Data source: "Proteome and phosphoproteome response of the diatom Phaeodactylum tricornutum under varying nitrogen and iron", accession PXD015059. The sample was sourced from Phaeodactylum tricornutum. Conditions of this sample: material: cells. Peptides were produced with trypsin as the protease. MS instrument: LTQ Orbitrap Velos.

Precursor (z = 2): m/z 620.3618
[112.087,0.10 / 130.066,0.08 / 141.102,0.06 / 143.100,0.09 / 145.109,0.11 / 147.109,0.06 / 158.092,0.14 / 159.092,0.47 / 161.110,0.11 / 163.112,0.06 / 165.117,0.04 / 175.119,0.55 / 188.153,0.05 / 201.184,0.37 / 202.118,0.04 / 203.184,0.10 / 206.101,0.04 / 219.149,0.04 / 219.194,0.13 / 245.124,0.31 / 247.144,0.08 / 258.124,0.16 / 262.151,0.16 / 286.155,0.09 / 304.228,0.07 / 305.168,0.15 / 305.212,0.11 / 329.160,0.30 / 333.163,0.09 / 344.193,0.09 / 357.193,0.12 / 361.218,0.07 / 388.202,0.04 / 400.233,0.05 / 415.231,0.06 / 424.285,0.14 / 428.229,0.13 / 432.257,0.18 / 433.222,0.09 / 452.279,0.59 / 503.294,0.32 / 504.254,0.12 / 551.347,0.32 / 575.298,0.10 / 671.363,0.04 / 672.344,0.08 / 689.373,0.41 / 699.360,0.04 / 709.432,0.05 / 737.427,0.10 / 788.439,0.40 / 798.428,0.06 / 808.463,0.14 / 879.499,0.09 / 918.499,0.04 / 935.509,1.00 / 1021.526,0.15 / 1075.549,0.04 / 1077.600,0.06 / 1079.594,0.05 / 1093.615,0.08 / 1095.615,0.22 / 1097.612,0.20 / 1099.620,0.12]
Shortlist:
1. (+304.21)-FVWAAVSR | 0.99
Mods: an iTRAQ 8-plex tag on the N-terminus
Chemical formula: C52[13C]7H90N15[15N]O13
Theoretical neutral mass: 1238.7078 Da
Share of listed intensity explained: 58%
Bonds covered: 7 of 7
Protein match: Iron starvation induced protein (ISIP1, B7GA90)
Residues whose order the peaks leave open: none
Peak annotations: 112.087 immonium R-17, 158.092 y1-17, 159.092 immonium W, 175.119 y1, 245.124 y2-17, 258.124 int(WA), 262.151 y2, 286.155 int(VW), 305.212 whole tag, 329.160 int(WAA), 344.193 y3-17, 357.193 int(VWA), 361.218 y3, 415.231 y4-17, 424.285 a1, 428.229 int(VWAA), 432.257 y4, 452.279 b1, 503.294 y5, 551.347 b2, 671.363 y6-18, 672.344 y6-17, 689.373 y6, 709.432 a3, 737.427 b3, 788.439 y7, 808.463 b4, 879.499 b5